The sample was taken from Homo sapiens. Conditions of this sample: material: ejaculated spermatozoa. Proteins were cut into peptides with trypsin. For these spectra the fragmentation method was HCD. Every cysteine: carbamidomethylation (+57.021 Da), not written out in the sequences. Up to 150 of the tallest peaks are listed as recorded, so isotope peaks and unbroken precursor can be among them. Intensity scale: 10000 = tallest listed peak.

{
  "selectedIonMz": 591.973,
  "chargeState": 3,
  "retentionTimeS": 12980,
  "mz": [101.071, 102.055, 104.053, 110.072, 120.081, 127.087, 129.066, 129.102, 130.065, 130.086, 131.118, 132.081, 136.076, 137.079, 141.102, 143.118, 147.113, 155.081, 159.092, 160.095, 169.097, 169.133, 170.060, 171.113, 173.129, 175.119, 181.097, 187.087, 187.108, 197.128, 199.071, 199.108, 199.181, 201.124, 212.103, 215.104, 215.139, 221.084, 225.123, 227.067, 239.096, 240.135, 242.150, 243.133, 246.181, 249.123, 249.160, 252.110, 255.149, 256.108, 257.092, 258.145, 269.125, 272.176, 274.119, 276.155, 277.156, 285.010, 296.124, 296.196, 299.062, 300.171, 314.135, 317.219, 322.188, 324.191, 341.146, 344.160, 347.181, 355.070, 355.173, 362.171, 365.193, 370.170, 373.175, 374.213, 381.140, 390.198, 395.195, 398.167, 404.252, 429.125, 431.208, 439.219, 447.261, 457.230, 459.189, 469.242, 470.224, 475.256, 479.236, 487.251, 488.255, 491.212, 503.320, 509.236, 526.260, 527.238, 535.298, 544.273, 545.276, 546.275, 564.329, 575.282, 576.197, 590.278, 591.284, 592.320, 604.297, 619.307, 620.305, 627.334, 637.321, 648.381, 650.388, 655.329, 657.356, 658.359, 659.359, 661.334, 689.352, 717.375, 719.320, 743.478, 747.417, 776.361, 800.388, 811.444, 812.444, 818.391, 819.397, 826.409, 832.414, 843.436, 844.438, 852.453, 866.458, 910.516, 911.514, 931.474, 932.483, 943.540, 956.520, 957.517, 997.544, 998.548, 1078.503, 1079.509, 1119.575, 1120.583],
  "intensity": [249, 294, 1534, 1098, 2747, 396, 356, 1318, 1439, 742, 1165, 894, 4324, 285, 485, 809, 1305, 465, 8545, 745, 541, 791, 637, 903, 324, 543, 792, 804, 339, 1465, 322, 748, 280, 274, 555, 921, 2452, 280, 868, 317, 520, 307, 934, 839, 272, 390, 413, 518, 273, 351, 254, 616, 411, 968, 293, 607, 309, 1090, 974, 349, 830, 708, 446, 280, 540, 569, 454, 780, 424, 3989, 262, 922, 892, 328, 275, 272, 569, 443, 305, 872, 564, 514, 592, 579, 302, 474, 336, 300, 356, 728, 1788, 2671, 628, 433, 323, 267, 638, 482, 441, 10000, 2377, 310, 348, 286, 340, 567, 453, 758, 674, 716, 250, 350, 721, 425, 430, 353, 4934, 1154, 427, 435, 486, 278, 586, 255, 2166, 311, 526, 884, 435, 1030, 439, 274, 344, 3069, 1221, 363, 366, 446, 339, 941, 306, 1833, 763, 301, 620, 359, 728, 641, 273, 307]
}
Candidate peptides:
1. EIVDPTYLWIGPNEK | high
PTMs: none
Formula: C83H124N18O25
Calculated mass: 1772.8985 Da
Matched intensity: 59%
Backbone bonds with an ion: 11 of 14
From protein: Zona pellucida-binding protein 2 (ZPBP2, Q6X784)
Organism: Homo sapiens
Residues the ladder does not order: E1-I2, V3-D4, P5-T6
Interpreted peaks: 147.113 y_1, 276.155 y_2, 390.198 y_3, 487.251 y_4, 544.273 y_5, 657.356 y_6, 843.436 y_7, 956.520 y_8, 1119.575 y_9, 243.133 b_2, 457.230 b_4, 655.329 b_6, 818.391 b_7, 931.474 b_8, 129.102 y_1-H2O, 130.086 y_1-NH3, 258.145 y_2-H2O, 373.175 y_3-NH3, 187.087 y_3-NH3 2+, 469.242 y_4-H2O, 470.224 y_4-NH3, 526.260 y_5-H2O, 826.409 y_7-NH3, 225.123 b_2-H2O, 324.191 b_3-H2O, 439.219 b_4-H2O, 637.321 b_6-H2O, 800.388 b_7-H2O, 102.055 a_1, 215.139 a_2, 627.334 a_6, 127.087 int(GP-CO), 143.118 int(IG-CO), 155.081 int(GP), 171.113 int(IG), 181.097 int(PT-H2O), 187.108 int(VD-CO), 199.108 int(PT), 212.103 int(PN), 215.104 int(VD), 249.160 int(YL-CO), 269.125 int(GPN), 272.176 int(LW-CO), 277.156 int(YL), 296.124 int(DPT-H2O), 300.171 int(LW), 314.135 int(DPT), 341.146 int(PNE), 344.160 int(PTY-H2O), 362.171 int(PTY), 398.167 int(GPNE), 475.256 int(PTYL), 661.334 int(PTYLW), 136.076 imm Y, 159.092 imm W, 137.079 imm Y isotope, 160.095 imm W isotope, 488.255 y_4 isotope, 545.276 y_5 isotope, 546.275 y_5 2nd isotope, 658.359 y_6 isotope, 659.359 y_6 2nd isotope, 819.397 b_7 isotope, 844.438 y_7 isotope, 932.483 b_8 isotope, 957.517 y_8 isotope, 1120.583 y_9 isotope
Probably co-isolated: WSVYLVNFR, charge 2, m/z 592.32; its peaks: 175.119 y_1, 274.119 b_2, 322.188 y_2, 535.298 y_4, 648.381 y_5, 811.444 y_6, 910.516 y_7, 997.544 y_8